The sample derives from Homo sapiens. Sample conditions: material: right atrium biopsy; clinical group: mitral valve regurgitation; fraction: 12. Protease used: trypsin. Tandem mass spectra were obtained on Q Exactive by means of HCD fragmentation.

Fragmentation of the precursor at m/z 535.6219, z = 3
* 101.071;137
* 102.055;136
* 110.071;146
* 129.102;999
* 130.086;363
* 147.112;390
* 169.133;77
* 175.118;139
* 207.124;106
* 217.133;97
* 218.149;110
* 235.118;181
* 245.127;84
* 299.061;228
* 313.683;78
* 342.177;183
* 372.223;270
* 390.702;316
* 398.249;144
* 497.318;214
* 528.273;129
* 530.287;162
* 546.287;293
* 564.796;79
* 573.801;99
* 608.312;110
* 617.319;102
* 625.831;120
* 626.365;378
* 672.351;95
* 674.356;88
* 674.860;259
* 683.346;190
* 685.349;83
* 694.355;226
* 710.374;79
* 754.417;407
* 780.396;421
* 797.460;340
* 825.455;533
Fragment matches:
147.112 → y1
218.149 → y2
372.223 → y4
546.287 → y6
683.346 → y7
342.177 → y7^2
780.396 → y8
390.702 → y8^2
398.249 → b3
497.318 → b4
626.365 → b5
313.683 → b5^2
754.417 → b6
825.455 → b7
530.287 → b9^2
573.801 → b10^2
617.319 → b11^2
694.355 → b13^2
129.102 → y1-H2O
130.086 → y1-NH3
528.273 → y6-H2O
564.796 → b10-H2O^2
608.312 → b11-H2O^2
685.349 → b13-H2O^2
797.460 → a7
207.124 → internal PH-CO
235.118 → internal PH
101.071 → imm(Q)
102.055 → imm(E)
110.071 → imm(H)
Proposed sequence: RLQVEQAPHSSPGAK (99%)
PTMs: none | Formula: C68H113N23O22 | Precursor mass error: +0.5 ppm | Bonds covered: 11 of 14 | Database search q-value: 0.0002 | Protein match: Guanosine-3',5'-bis(diphosphate) 3'-pyrophosphohydrolase MESH1 (HDDC3, Q8N4P3) | Location: 102-116 | Taxon: Homo sapiens | Stretches of unproven order: R1-Q3, P12-G13